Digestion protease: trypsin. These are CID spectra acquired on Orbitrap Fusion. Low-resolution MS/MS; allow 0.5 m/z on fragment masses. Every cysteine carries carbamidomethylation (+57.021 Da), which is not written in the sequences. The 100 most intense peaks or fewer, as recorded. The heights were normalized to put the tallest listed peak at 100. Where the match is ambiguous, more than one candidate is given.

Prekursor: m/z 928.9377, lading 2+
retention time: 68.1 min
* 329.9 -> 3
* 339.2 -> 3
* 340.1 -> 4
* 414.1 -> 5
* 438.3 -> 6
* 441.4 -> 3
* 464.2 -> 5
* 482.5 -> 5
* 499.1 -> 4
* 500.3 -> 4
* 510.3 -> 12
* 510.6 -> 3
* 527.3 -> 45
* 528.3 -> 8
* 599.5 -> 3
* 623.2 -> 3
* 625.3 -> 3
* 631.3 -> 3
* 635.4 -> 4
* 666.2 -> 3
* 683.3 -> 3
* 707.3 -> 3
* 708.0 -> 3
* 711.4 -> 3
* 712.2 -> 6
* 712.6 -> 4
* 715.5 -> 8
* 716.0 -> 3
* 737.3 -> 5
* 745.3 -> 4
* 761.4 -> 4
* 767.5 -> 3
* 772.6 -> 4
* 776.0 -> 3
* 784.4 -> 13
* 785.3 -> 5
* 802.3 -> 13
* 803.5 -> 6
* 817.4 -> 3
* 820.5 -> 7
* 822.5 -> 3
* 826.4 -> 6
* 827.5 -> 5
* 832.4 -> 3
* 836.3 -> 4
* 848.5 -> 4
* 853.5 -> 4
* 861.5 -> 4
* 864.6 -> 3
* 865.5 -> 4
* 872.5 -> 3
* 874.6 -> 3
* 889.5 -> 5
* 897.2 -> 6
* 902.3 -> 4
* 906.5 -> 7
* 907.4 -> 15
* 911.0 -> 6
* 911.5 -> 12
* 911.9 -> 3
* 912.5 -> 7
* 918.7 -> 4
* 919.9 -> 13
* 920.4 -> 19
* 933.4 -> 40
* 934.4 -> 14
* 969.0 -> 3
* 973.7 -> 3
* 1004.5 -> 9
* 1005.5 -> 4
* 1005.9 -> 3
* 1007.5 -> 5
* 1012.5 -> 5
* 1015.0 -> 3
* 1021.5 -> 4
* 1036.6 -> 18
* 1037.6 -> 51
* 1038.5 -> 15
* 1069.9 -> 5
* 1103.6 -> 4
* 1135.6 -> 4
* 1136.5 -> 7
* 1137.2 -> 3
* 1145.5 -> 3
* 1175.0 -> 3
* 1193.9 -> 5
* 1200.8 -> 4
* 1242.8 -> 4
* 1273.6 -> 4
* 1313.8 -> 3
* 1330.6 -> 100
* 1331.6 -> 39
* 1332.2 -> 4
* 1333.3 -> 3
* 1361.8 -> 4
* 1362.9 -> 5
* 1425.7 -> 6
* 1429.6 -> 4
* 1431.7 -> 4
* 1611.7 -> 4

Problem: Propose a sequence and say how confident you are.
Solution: AELNVPNDAPGPGTYDAR (confidence 0.99)

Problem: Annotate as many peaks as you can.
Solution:
625.3 y5
933.4 y9
1004.5 y10
1330.6 y13
1429.6 y14
527.3 b5
853.5 b8
1021.5 b10
1611.7 b16
761.4 y7-18
510.3 b5-17
906.5 b9-18
907.4 b9-17
919.9 parent-18(2+)
528.3 b5 M+1
934.4 y9 M+1
1005.5 y10 M+1
1331.6 y13 M+1

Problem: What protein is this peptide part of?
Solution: Flagellar associated protein (AB1Y20_010178, A0AB34K3N6), residues 324 to 341.

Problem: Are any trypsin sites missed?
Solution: Count: 0.

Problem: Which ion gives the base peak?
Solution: m/z 1330.6 corresponds to y13, i.e. the last 13 residues (PNDAPGPGTYDAR), charge 1+.

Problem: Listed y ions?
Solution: y5, y9, y10, y13 and y14.